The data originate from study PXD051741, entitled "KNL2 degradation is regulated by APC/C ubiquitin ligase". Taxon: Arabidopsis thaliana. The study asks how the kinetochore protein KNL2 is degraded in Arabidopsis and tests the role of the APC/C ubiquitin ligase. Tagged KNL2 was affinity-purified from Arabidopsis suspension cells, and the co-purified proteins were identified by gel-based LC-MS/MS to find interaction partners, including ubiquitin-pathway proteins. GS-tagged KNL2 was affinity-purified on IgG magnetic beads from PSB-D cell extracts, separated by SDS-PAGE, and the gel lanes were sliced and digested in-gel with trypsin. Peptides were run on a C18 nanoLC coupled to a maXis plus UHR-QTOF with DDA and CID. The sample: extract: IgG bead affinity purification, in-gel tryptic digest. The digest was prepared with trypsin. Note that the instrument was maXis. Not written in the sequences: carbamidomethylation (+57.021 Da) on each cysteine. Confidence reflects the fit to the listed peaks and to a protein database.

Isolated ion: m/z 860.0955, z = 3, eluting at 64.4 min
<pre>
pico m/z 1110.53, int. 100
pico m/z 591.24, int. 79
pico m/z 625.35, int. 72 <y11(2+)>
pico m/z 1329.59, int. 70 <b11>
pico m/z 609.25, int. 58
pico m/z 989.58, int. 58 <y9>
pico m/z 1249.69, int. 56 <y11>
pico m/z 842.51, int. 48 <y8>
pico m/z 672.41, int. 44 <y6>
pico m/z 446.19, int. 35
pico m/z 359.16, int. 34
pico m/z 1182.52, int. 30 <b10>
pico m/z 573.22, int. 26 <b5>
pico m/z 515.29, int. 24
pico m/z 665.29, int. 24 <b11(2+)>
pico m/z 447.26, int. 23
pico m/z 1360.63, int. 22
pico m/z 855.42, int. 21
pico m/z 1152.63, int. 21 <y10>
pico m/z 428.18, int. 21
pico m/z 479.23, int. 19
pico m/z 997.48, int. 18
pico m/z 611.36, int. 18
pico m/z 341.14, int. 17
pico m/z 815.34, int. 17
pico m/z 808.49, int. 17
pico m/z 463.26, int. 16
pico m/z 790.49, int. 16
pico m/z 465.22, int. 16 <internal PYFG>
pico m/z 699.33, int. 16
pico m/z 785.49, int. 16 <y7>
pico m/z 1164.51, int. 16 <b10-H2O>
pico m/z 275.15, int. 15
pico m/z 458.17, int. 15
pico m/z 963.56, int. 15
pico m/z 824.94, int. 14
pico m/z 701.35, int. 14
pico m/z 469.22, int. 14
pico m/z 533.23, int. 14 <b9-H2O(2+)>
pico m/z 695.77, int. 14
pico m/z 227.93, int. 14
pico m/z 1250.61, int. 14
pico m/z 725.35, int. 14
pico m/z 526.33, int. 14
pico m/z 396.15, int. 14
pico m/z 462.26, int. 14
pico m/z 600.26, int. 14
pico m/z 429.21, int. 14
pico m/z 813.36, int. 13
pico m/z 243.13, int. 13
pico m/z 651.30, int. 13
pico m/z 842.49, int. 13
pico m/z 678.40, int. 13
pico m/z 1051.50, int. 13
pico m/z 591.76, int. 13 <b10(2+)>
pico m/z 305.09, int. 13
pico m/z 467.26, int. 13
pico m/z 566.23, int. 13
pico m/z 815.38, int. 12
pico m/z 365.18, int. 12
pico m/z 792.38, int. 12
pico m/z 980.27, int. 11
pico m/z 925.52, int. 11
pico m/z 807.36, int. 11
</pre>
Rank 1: ETNNNPHEFVFPYFGLGQVQLK (90%)
Theoretical neutral mass: 2577.2652 Da | Precursor mass error: -0.2 ppm | Intensity explained: 35% | Bond coverage: 8 of 21